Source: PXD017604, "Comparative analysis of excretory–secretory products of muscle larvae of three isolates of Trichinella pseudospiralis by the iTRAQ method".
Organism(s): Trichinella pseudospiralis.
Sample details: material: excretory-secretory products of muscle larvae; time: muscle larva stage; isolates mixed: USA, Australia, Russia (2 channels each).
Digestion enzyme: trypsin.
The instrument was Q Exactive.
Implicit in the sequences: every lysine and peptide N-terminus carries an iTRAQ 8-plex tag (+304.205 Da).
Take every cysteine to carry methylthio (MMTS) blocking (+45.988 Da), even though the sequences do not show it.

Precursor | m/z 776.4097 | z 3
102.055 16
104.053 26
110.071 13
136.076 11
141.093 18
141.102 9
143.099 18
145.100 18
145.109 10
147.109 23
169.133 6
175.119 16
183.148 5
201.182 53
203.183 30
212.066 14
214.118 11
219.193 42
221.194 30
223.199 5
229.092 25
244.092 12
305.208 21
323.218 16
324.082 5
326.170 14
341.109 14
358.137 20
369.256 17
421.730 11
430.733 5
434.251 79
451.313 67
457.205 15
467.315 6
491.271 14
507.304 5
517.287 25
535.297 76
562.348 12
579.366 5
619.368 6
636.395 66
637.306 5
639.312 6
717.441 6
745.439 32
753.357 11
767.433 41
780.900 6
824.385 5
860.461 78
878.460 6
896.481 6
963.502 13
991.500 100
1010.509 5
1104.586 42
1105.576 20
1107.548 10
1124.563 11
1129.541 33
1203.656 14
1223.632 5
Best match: ETPLDMIVNNEMGQK
Confidence: 0.99
Also possible: none in contention
Modified residues: only the fixed ones | Formula: C85[13C]14H167N25[15N]2O32S2 | Theoretical neutral mass: 2326.2122 Da | Precursor error: -2.1 ppm | Share of listed intensity explained: 62% | Order not fixed by the main ion series: P3-L4
Interpreted peaks: immonium E at 102.06, immonium M at 104.05, internal VN at 214.12, internal NN at 229.09, internal NE at 244.09, internal PLD at 326.17, internal NNE at 358.14, b1 at 434.25, y1 at 451.31, internal PLDM at 457.21, a2 at 507.30, b2-H2O at 517.29, b2 at 535.30, y2-NH3 at 562.35, y2 at 579.37, y3-NH3 at 619.37, y3 at 636.40, a4 at 717.44, b4 at 745.44, y4 at 767.43, b5 at 860.46, y5-H2O at 878.46, y5 at 896.48, a6 at 963.50, b6 at 991.50, y6 at 1010.51, b7 at 1104.59, y7-NH3 at 1107.55, y7 at 1124.56, b8 at 1203.66, y8 at 1223.63